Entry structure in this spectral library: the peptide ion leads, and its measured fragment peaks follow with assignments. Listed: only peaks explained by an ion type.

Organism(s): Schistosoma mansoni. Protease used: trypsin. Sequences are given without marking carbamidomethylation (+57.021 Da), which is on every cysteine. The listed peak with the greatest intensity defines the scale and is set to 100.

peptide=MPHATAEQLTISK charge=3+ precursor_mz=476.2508
m=101.071 h=27 [Q immonium]
m=102.055 h=44 [E immonium]
m=104.053 h=48 [M immonium]
m=110.072 h=43 [H immonium]
m=129.102 h=71 [y1-H2O]
m=130.086 h=20 [y1-NH3]
m=147.113 h=35 [y1]
m=234.145 h=100 [y2]
m=310.152 h=8 [internal HAT]
m=347.229 h=32 [y3]
m=348.149 h=10 [b3-H2O]
m=366.159 h=12 [b3]
m=437.201 h=13 [b4]
m=448.277 h=56 [y4]
m=478.243 h=17 [internal PHATA]
m=538.246 h=11 [b5]
m=561.361 h=45 [y5]
m=591.271 h=14 [b6-H2O]
m=607.282 h=20 [internal PHATAE]
m=609.280 h=18 [b6]
m=672.392 h=32 [y6-NH3]
m=689.419 h=8 [y6]
m=738.321 h=22 [b7]
m=866.375 h=17 [b8]
Certainty: 99%